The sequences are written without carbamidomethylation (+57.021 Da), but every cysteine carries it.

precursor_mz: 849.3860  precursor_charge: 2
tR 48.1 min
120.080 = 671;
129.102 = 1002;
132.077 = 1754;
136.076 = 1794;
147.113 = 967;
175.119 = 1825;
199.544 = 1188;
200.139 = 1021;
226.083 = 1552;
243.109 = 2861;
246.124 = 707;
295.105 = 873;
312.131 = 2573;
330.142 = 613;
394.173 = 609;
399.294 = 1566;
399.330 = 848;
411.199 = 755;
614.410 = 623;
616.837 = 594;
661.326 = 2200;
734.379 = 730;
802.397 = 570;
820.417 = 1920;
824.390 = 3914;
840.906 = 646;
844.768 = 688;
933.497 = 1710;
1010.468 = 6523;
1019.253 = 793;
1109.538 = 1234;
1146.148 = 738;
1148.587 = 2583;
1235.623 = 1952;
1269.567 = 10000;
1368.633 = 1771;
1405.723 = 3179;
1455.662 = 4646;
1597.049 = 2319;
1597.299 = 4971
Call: NQSVCVWYSVNGER
Reliability: 0.99
Chemical formula: C72H108N22O24S
Monoisotopic mass: 1696.7628 Da
Error: -3.1 ppm
Matched intensity: 55%
Bond coverage: 8 of 13
Neutral mass: 1696.757 Da
Peaks accounted for: 175.119 is y1, 661.326 is y6, 824.390 is y7, 1010.468 is y8, 1109.538 is y9, 1269.567 is y10, 1368.633 is y11, 1455.662 is y12, 243.109 is b2, 330.142 is b3, 226.083 is b2-NH3, 312.131 is b3-H2O, 411.199 is b4-H2O, 136.076 is imm Y
Likely co-fragmented peptide: QYGLSSQLSLETSQR [z=2] - 820.417 is y7, 933.497 is y8, 1148.587 is y10, 1235.623 is y11, 1405.723 is y13

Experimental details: Sample source (organism): Schistosoma mansoni. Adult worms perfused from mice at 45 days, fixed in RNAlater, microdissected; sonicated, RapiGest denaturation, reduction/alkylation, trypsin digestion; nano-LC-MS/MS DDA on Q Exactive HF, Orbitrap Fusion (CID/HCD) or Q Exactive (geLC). Sample conditions: material: esophageal fragment; time: adult, 45 days after mouse infection. Peptides were generated by digestion with trypsin.